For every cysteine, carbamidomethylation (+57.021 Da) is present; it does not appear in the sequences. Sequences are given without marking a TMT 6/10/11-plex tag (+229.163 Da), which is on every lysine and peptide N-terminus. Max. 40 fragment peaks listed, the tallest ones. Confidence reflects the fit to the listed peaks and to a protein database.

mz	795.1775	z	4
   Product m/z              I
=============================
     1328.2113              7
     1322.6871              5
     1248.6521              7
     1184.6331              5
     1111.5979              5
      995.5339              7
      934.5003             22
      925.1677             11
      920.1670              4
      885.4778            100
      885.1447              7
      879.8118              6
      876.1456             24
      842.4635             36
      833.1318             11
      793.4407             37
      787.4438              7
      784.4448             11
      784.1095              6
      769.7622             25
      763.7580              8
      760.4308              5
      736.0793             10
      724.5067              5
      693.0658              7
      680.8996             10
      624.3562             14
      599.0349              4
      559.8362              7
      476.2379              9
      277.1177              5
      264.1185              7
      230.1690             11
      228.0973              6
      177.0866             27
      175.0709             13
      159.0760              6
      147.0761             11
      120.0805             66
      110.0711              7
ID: MDLTAKELTEEKETAFEFLSSA
Estimated probability: 99%
Modified residues: only the fixed ones
Chemical formula: C133[13C]12H232N27[15N]3O46S
Theoretical neutral mass: 3176.6771 Da
Error: +1.2 ppm
Explained intensity: 73%
Protein: Malate dehydrogenase, cytoplasmic (Mdh1, P14152)
Ions assigned:
mz,ion
120.08,imm(F)
147.08,internal SS-CO
159.08,y2-H2O
175.07,internal SS
177.09,y2
230.17,intact tag
264.12,y3
277.12,internal FE
476.24,b2
559.84,b6(2+)
624.36,b7(2+)
680.90,b8(2+)
693.07,b12(3+)
736.08,b13(3+)
769.76,b14(3+)
793.44,b15(3+)
842.46,b16(3+)
885.48,b17(3+)
934.50,b18(3+)

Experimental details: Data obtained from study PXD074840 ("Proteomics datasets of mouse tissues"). The sample material stems from Mus musculus. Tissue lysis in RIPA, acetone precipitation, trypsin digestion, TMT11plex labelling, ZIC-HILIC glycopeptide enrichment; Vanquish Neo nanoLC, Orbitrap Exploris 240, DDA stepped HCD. Experimental condition: strain: C57BL/6N; sex: male and female mixed in TMT set. Peptides were produced with trypsin as the protease. Mass spectrometer: Orbitrap Exploris 240. Fragmentation method: HCD.